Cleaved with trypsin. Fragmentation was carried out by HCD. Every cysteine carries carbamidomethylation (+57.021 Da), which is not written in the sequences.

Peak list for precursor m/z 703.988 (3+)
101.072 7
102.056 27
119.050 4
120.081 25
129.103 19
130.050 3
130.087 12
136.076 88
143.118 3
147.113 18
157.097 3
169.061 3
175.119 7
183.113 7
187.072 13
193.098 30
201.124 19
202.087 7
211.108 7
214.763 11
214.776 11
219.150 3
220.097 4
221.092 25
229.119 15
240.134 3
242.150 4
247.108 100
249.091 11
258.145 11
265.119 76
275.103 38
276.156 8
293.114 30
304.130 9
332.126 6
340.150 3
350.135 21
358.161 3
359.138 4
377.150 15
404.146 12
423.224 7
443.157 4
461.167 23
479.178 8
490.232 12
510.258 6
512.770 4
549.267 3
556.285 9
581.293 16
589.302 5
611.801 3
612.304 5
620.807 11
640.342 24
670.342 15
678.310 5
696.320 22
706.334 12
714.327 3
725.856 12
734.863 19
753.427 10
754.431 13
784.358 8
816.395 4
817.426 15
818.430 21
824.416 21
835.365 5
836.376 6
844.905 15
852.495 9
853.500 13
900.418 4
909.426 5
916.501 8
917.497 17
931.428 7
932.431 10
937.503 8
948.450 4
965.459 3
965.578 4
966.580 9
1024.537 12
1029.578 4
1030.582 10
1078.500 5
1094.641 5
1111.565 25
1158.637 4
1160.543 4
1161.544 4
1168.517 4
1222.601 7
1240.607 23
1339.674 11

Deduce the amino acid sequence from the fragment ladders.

Precursor (3+) at m/z 703.988: neutral mass 2108.942 Da.

y fragments, read from the C-terminus, starting with one water and one proton (19.018):
y1 147.113: +128.095 = K
y2 276.156: +129.043 = E
y3 423.224: +147.068 = F
y4 510.258: +87.034 = S
y5 581.293: +71.035 = A
y6 696.320: +115.027 = D
y7 824.416: +128.096 = K
y8 937.503: +113.087 = L/I
y9 1024.537: +87.034 = S
y10 1111.565: +87.028 = S
y11 1240.607: +129.042 = E
y12 1339.674: +99.067 = V
Difference between MH+ and the last y ion: 770.28 = a gap that this step does not resolve

b series | from N-terminus | start H+ (1.007):
b2 293.114: +292.107 = a gap consistent with E + Y
b? 479.178: +186.064 = a gap consistent with W, or A + D, or E + G

Across the two ladders, b 479.178 to the complement of y 1339.674: 292.10 = a gap consistent with E + Y

The steps fix {292.107}{186.064}{292.10}VESSLKDASFEK, where a mass stands for residues that they leave open. L stands for leucine or isoleucine, which have the same mass.

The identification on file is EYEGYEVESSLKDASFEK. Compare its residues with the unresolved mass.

292.107 = EY (calculated 292.106)
186.064 = EG (calculated 186.064)
292.10 = YE (calculated 292.106)
Whole peptide: calculated 2108.943 Da, measured 2108.942.

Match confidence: secure, 99%
Annotated peaks: 147.113 [y1], 276.156 [y2], 423.224 [y3], 510.258 [y4], 581.293 [y5], 696.320 [y6], 824.416 [y7], 937.503 [y8], 1024.537 [y9], 512.770 [y9(2+)], 1111.565 [y10], 556.285 [y10(2+)], 1240.607 [y11], 620.807 [y11(2+)], 1339.674 [y12], 670.342 [y12(2+)], 734.863 [y13(2+)], 816.395 [y14(2+)], 844.905 [y15(2+)], 909.426 [y16(2+)], 293.114 [b2], 479.178 [b4], 129.103 [y1-H2O], 130.087 [y1-NH3], 258.145 [y2-H2O], 678.310 [y6-H2O], 340.150 [y6-NH3(2+)], 1222.601 [y11-H2O], 611.801 [y11-H2O(2+)], 725.856 [y13-H2O(2+)], 900.418 [y16-H2O(2+)], 275.103 [b2-H2O], 404.146 [b3-H2O], 461.167 [b4-H2O], 835.365 [b15-H2O(2+)], 102.056 [a1], 265.119 [a2], 169.061 [internal EG-H2O], 183.113 [internal SL-H2O], 187.072 [internal EG], 193.098 [internal GY-CO], 201.124 [internal SL], 211.108 [internal EV-H2O], 221.092 [internal GY], 229.119 [internal EV], 332.126 [internal YEG-H2O], 350.135 [internal YEG], 358.161 [internal EVE], 120.081 [imm. F], 136.076 [imm. Y], 612.304 [y11-H2O(2+) M+1]